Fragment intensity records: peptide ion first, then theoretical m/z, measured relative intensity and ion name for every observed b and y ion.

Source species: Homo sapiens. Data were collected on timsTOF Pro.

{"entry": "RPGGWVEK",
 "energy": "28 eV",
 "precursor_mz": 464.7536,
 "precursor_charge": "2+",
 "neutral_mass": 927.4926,
 "mz": [276.155, 368.204, 375.224, 554.283, 561.303, 618.325, 653.352, 675.346, 772.399, 782.394],
 "intensity": [13, 81, 31, 100, 6, 10, 85, 19, 13, 90],
 "annotation": ["y2", "b4", "y3", "b5", "y4", "y5", "b6", "y6", "y7", "b7"]}

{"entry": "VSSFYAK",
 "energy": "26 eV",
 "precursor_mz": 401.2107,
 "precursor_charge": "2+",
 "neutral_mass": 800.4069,
 "mz": [218.150, 274.140, 381.213, 528.282, 615.314, 702.346],
 "intensity": [100, 66, 50, 44, 52, 57],
 "annotation": ["y2", "b3", "y3", "y4", "y5", "y6"]}

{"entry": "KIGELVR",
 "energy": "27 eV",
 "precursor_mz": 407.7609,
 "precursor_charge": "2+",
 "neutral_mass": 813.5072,
 "mz": [274.187, 387.271, 516.314, 573.336, 686.420],
 "intensity": [19, 24, 9, 100, 55],
 "annotation": ["y2", "y3", "y4", "y5", "y6"]}

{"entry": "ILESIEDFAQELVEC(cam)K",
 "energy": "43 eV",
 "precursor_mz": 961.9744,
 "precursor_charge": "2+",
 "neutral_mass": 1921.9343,
 "mz": [356.218, 436.186, 443.250, 535.254, 556.334, 777.381, 800.404, 905.440, 947.472, 976.477, 1123.545, 1238.572, 1275.610, 1367.615, 1388.694],
 "intensity": [45, 100, 65, 63, 57, 99, 59, 31, 18, 20, 53, 46, 53, 38, 49],
 "annotation": ["b3", "y3", "b4", "y4", "b5", "y6", "b7", "y7", "b8", "y8", "y9", "y10", "b11", "y11", "b12"]}

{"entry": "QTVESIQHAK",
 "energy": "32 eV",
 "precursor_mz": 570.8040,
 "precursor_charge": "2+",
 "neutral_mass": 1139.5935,
 "mz": [355.209, 483.267, 545.257, 596.352, 683.383, 812.426, 911.495, 923.458, 994.495, 1012.542],
 "intensity": [67, 26, 80, 62, 100, 65, 69, 28, 92, 79],
 "annotation": ["y3", "y4", "b5", "y5", "y6", "y7", "y8", "b8", "b9", "y9"]}

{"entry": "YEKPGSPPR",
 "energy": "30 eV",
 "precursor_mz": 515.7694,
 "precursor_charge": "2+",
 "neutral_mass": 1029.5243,
 "mz": [293.113, 369.224, 421.208, 456.257, 513.278, 518.261, 610.331, 662.314, 738.426, 759.367, 867.468],
 "intensity": [5, 18, 4, 6, 18, 2, 100, 9, 16, 6, 6],
 "annotation": ["b2", "y3", "b3", "y4", "y5", "b4", "y6", "b6", "y7", "b7", "y8"]}

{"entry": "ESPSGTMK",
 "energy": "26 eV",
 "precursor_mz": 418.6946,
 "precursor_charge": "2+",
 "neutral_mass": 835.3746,
 "mz": [278.153, 436.222, 523.254, 620.307, 707.339],
 "intensity": [29, 39, 100, 30, 23],
 "annotation": ["y2", "y4", "y5", "y6", "y7"]}

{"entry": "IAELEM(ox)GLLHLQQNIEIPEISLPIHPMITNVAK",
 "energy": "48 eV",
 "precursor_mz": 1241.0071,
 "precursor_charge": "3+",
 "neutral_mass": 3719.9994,
 "mz": [645.393, 803.917, 873.439, 873.486, 937.034, 981.522, 1123.582, 1220.682, 1333.766],
 "intensity": [87, 65, 47, 52, 67, 100, 53, 55, 62],
 "annotation": ["y6", "b14^2+", "b8", "y8", "y17^2+", "b17^2+", "b10", "y11", "y12"]}

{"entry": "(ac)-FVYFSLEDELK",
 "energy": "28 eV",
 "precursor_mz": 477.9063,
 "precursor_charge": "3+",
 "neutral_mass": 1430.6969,
 "mz": [452.218, 504.266, 572.282, 633.309, 686.318, 746.393, 799.403],
 "intensity": [86, 56, 100, 47, 54, 63, 35],
 "annotation": ["b3", "y4", "y9^2+", "y5", "b5", "y6", "b6"]}

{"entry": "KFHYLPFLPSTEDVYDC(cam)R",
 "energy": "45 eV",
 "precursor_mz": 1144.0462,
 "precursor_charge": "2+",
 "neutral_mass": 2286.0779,
 "mz": [576.293, 689.377, 712.308, 786.430, 1143.635, 1144.458, 1598.716],
 "intensity": [99, 89, 73, 100, 25, 90, 32],
 "annotation": ["b4", "b5", "y5", "b6", "b9", "y9", "y13"]}

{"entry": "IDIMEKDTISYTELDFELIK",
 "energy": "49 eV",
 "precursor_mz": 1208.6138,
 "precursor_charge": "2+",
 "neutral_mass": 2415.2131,
 "mz": [473.243, 877.503, 1059.539, 1146.571, 1357.689, 1470.773, 1539.725, 1571.820],
 "intensity": [74, 91, 88, 67, 84, 93, 100, 87],
 "annotation": ["b4", "y7", "b9", "b10", "y11", "y12", "b13", "y13"]}